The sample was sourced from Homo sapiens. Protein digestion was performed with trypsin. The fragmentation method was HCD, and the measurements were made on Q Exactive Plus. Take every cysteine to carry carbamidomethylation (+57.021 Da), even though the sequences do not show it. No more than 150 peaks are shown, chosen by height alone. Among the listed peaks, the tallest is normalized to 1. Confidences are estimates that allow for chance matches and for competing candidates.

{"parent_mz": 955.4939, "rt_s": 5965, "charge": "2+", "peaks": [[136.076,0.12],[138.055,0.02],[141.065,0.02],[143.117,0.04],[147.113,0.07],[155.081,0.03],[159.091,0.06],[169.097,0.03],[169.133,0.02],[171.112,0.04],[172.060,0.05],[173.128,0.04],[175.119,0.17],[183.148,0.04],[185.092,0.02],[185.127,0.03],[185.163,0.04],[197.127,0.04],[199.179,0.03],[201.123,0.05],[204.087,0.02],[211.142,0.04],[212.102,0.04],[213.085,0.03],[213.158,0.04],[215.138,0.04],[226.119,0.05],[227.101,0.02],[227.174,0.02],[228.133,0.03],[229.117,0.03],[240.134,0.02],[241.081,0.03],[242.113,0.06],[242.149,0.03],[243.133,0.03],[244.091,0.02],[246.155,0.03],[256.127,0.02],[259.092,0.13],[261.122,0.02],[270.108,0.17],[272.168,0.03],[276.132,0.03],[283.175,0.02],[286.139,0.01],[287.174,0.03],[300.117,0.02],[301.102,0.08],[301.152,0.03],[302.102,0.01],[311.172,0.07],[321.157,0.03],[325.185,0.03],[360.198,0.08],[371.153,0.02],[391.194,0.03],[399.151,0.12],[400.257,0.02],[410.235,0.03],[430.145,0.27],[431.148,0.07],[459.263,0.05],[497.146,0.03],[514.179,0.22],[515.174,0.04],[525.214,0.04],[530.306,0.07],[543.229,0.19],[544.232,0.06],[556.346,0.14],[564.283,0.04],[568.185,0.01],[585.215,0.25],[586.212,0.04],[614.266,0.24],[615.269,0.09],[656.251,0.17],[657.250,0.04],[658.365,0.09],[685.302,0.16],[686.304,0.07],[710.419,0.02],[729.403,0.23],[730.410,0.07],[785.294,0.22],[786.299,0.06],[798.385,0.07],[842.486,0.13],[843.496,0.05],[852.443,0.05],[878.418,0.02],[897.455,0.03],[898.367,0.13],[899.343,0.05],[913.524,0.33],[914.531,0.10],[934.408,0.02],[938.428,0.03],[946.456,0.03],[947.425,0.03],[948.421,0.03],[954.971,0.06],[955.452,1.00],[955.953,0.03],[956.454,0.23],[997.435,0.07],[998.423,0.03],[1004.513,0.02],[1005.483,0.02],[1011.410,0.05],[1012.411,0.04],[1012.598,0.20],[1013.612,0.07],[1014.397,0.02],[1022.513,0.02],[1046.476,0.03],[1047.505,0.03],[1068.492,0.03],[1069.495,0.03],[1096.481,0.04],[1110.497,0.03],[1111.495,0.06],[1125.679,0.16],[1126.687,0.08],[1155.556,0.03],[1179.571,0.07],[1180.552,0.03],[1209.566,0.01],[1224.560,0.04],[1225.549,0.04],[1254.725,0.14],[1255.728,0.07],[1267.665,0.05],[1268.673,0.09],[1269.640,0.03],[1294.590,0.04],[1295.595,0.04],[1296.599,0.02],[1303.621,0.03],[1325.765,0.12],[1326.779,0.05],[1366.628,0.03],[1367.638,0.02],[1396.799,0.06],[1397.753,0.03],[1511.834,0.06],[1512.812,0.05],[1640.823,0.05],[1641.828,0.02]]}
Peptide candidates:
#1 (+26.02)-NEEDAAELVALAQAVNAR, probability 90%
Mods: an acetaldehyde adduct on the N-terminus | Calculated monoisotopic mass: 1908.9541 Da | Precursor error: +10.0 ppm | Backbone bonds with an ion: 17 of 17 | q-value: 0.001 | Protein's organism: Homo sapiens
Fragment assignments:
y9: 913.524
b5: 585.215
y7: 729.403
b7: 785.294
b4: 514.179
y10: 1012.598
b6: 656.251
b2: 270.108
y1: 175.119
y11: 1125.679
y12: 1254.725
y8: 842.486
internal EE: 259.092
b8: 898.367
b3: 399.151
y13: 1325.765
y9 13C: 914.531
y6: 658.365
y11 13C: 1126.687
y3: 360.198
y7 13C: 730.410
y5: 530.306
y12 13C: 1255.728
b9: 997.435
a2: 242.113
y15: 1511.834
y14: 1396.799
b7 13C: 786.299
y13 13C: 1326.779
y8 13C: 843.496
y4: 459.263
internal EL-28: 215.138
internal VA: 171.112
internal VA-28: 143.117
b6 13C: 657.250
internal LV-28: 185.163
internal LV: 213.158
internal AL: 185.127
y2: 246.155
b10: 1068.492
b4-17: 497.146
b10 13C: 1069.495
internal EL: 243.133
internal EE-18: 241.081
b1: 141.065
a3: 371.153
b5-17: 568.185